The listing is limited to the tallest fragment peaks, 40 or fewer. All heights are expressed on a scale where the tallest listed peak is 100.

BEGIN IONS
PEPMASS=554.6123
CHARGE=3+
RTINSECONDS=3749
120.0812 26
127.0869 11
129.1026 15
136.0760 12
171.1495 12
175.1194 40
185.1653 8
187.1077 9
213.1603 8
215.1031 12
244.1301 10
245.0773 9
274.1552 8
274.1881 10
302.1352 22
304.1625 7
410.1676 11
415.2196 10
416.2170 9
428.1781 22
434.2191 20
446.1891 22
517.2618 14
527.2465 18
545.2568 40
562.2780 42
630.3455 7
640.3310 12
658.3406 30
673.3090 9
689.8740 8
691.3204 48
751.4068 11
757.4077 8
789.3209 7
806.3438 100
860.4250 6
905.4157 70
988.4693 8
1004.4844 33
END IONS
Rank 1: SGVSDVIVVDEQC[+57.0215]VR (99%)
Mods: carbamidomethylation on C13; Theoretical neutral mass: 1660.8090 Da; Mass error: +3.6 ppm; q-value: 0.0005; Order taken from the database: S1-V3, S4-D5
Assignments:
- y1, 175.1194
- y2, 274.1881
- y3, 434.2191
- y4, 562.2780
- y5, 691.3204
- y6, 806.3438
- y7, 905.4157
- y8, 1004.4844
- b3, 244.1301
- b5, 446.1891
- b6, 545.2568
- b7, 658.3406
- b8, 757.4077
- y5-H2O, 673.3090
- y6-NH3, 789.3209
- b5-H2O, 428.1781
- b6-H2O, 527.2465
- b7-H2O, 640.3310
- a6, 517.2618
- a7, 630.3455
- internal-VI-CO, 185.1653
- internal-VS, 187.1077
- internal-VI, 213.1603
- internal-DV, 215.1031
- internal-DE, 245.0773
- internal-VSD, 302.1352
- internal-SDVI, 415.2196

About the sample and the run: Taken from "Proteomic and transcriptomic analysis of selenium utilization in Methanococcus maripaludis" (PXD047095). The biological material was derived from Methanococcus maripaludis. Experimental condition: strain: JJ (DSM 2067); genome: CP026606; material: cells; medium: McSe medium. Peptides were generated by digestion with trypsin. The instrument was Q Exactive, and the fragmentation method was HCD.